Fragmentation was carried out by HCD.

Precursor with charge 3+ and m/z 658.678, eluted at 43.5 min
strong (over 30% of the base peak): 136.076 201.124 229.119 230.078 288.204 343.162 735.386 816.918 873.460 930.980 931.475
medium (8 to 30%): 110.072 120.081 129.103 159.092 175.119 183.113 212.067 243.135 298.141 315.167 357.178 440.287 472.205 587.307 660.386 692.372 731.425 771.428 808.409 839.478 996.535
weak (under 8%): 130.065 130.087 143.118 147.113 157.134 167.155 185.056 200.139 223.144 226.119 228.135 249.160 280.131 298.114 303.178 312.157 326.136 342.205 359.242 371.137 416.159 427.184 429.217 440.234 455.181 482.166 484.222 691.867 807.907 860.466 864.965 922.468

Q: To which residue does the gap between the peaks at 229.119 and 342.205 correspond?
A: That is a gap of 113.086, so it matches leucine or isoleucine (L/I) (residue mass 113.084).

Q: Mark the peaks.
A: 175.12 y1, 303.18 y2, 440.23 y3, 587.31 y4, 771.43 y6, 996.54 y8, 691.87 y11^2, 735.39 y12^2, 816.92 y13^2, 873.46 y14^2, 930.98 y15^2, 229.12 b2, 342.21 b3, 807.91 y13-H2O^2, 808.41 y13-NH3^2, 922.47 y15-NH3^2, 201.12 a2, 226.12 internal PQ, 110.07 immonium H, 120.08 immonium F, 136.08 immonium Y, 692.37 y11^2 M+1, 931.48 y15^2 M+1

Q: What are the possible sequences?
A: IDIYSTREPQLAFHQR
Confidence: 99%

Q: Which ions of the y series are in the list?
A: y1, y2, y3, y4, y6, y8, y11, y12, y13, y14 and y15.

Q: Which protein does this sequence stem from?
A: 26S proteasome non-ATPase regulatory subunit 3 (PSMD3, O43242), residues 464 to 479.